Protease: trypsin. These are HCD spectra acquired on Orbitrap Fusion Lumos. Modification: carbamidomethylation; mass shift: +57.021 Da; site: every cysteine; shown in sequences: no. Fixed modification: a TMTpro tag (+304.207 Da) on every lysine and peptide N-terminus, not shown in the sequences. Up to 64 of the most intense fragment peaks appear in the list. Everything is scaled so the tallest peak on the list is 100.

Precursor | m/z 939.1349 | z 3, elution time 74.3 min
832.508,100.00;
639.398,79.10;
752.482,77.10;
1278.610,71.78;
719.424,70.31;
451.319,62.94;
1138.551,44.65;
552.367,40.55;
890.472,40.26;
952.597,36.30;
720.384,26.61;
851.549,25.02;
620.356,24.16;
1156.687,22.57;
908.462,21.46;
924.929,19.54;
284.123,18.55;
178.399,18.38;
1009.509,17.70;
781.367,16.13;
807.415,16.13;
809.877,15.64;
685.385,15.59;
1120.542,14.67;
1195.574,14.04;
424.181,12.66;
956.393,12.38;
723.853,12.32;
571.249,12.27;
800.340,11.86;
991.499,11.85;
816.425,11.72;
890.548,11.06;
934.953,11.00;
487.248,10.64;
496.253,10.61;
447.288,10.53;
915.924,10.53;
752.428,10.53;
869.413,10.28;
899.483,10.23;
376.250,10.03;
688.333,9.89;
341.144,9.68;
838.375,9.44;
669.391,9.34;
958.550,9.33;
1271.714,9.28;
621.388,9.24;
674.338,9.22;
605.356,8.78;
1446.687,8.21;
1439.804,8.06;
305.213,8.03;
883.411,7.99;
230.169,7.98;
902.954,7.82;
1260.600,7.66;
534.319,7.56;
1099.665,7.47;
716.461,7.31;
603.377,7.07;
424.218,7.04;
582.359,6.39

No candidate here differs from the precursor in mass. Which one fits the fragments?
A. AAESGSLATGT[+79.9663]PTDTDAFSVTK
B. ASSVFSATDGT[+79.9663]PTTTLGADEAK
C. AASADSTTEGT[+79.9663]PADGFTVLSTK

Selected: C, AASADSTTEGT[+79.9663]PADGFTVLSTK.

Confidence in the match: 99%
Matched peaks:
PAD internal: 284.123
intact tag: 305.213
PADG internal: 341.144
b1: 376.250
b2: 447.288
y1: 451.319
b3: 534.319
y2: 552.367
b4: 605.356
y3-H2O: 621.388
y3: 639.398
b5: 720.384
y4: 752.482
b6: 807.415
y5: 851.549
b7: 908.462
y6: 952.597
b8-H2O: 991.499
b8: 1009.509
y7: 1099.665
b9-H2O: 1120.542
b9: 1138.551
y8: 1156.687
b10: 1195.574
y9: 1271.714
b11-H3PO4: 1278.610
y11: 1439.804
b13-H3PO4: 1446.687